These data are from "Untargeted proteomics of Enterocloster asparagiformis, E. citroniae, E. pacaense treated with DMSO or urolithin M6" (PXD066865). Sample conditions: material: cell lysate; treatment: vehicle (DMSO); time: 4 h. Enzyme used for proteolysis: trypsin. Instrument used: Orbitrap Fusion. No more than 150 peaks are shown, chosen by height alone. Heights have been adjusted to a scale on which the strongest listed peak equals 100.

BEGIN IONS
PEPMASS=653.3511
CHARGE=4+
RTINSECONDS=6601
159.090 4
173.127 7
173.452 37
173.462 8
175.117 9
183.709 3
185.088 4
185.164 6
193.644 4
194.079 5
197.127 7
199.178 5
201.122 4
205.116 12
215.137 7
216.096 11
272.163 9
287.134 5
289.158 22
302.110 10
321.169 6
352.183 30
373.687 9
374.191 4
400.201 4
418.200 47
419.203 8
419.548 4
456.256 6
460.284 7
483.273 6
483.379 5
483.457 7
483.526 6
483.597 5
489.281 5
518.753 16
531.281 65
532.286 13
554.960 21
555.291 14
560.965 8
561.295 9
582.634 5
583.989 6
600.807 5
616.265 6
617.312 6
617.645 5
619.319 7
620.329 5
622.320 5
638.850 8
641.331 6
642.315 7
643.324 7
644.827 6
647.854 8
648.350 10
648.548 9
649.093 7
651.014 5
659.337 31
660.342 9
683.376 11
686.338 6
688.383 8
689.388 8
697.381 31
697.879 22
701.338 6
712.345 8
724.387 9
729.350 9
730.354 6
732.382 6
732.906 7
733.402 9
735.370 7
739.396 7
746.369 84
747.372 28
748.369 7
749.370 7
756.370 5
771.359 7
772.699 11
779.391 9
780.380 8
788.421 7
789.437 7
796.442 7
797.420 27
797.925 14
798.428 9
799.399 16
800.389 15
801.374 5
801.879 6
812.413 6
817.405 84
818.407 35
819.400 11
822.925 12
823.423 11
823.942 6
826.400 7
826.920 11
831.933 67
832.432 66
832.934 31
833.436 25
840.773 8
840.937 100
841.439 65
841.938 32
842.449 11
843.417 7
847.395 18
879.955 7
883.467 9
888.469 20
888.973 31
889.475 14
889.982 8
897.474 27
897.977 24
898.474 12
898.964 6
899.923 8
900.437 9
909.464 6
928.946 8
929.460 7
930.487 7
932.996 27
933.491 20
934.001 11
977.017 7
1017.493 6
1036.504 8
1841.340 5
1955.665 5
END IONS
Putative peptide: EIKRPDKDAQLVAESIASQLENR
Confidence: 99%
Formula: C110H188N34O39; Theoretical neutral mass: 2609.3773 Da; Explained intensity: 67%; Backbone bonds with an ion: 14 of 22; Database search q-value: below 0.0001; Species: Enterocloster hominis; Order taken from the database: E1-D6, K7-A9, Q10-L11
Ions assigned: 173.127 = internal SI-CO; 175.117 = y1; 201.122 = internal SI; 215.137 = a2; 216.096 = internal SQ; 289.158 = y2; 321.169 = y5-H2O++; 373.687 = y6++; 374.191 = y6++ 13C; 400.201 = y7-H2O++; 418.200 = y3; 419.203 = y3 13C; 531.281 = y4; 532.286 = y4 13C; 560.965 = b15+++; 561.295 = b15+++ 13C; 638.850 = b11-H2O++; 641.331 = y5-H2O; 642.315 = y5-NH3; 647.854 = b11++; 648.350 = b11++ 13C; 649.093 = precursor-NH3++++; 659.337 = y5; 660.342 = y5 13C; 688.383 = b12-H2O++; 697.381 = b12++; 697.879 = b12++ 13C; 724.387 = b13-NH3++; 729.350 = y6-NH3; 730.354 = y6-NH3 13C; 732.906 = b13++; 733.402 = b13++ 13C; 739.396 = b6; 746.369 = y6; 747.372 = y6 13C; 748.369 = y6 13C2; 779.391 = y14++; 788.421 = b14-H2O++; 797.420 = b14++; 797.925 = b14++ 13C; 798.428 = b14++ 13C2; 799.399 = y7-H2O; 800.389 = y7-NH3; 817.405 = y7; 818.407 = y7 13C; 831.933 = b15-H2O++; 832.432 = b15-H2O++ 13C; 832.934 = b15-H2O++ 13C2; 833.436 = b15-H2O++ 13C3; 840.937 = b15++; 841.439 = b15++ 13C; 841.938 = b15++ 13C2; 888.469 = b16-H2O++; 888.973 = b16-NH3++; 889.475 = b16-NH3++ 13C; 889.982 = b16-NH3++ 13C2; 897.474 = b16++; 897.977 = b16++ 13C; 898.474 = b16++ 13C2; 930.487 = y8; 932.996 = b17++; 933.491 = b17++ 13C